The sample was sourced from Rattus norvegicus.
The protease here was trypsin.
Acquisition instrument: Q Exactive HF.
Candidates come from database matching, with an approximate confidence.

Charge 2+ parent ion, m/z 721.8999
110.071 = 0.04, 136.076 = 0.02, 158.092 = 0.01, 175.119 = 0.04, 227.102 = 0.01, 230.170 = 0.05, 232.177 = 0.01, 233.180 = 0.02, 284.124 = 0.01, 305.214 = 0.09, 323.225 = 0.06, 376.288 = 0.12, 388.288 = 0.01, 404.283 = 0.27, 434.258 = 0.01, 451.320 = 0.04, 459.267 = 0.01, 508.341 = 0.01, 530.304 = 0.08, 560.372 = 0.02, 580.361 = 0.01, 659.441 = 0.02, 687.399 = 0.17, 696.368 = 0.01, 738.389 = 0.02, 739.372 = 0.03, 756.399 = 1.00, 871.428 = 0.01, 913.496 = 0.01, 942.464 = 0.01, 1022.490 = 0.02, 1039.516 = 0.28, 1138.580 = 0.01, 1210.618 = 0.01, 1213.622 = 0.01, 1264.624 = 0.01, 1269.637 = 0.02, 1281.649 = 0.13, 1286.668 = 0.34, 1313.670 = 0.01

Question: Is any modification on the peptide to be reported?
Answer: Yes. Modification entry: a TMTpro tag on the N-terminus.

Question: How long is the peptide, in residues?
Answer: Residues: 12.

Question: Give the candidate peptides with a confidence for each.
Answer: [+304.2071]-VPADPEAGGLGR 0.99

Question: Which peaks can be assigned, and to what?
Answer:
- 175.119: y1+
- 459.267: y5+
- 530.304: y6+
- 756.399: y8+
- 871.428: y9+
- 942.464: y10+
- 1039.516: y11+
- 404.283: b1+
- 687.399: b4+
- 913.496: b6+
- 158.092: y1-NH3+
- 738.389: y8-H2O+
- 739.372: y8-NH3+
- 1022.490: y11-NH3+
- 376.288: a1+
- 227.102: int PE
- 284.124: int PAD
- 305.214: tag ion